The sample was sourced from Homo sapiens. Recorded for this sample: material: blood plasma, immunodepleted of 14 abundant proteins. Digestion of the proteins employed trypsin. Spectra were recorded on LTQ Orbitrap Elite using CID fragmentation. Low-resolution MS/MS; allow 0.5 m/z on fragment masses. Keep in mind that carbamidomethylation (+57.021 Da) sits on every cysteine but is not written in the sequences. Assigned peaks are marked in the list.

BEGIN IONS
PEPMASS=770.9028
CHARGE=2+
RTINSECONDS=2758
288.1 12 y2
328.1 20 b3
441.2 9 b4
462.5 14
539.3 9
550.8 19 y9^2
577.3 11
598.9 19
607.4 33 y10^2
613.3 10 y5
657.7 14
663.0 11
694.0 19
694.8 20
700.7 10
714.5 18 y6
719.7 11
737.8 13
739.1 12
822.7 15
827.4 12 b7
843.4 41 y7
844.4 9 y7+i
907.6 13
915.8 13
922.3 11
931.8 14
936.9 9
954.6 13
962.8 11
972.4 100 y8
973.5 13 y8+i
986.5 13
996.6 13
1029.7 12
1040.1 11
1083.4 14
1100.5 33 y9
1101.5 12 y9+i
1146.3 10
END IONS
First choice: [+27.9949]-IGEIKEETTSHLR
ID confidence: 90%
Calculated monoisotopic mass: 1539.7893 Da
Explained intensity: 51%
Bond coverage: 7 of 12
Neutral mass: 1539.791 Da
Residues the ladder does not order: I1-E3, T9-H11, L12-R13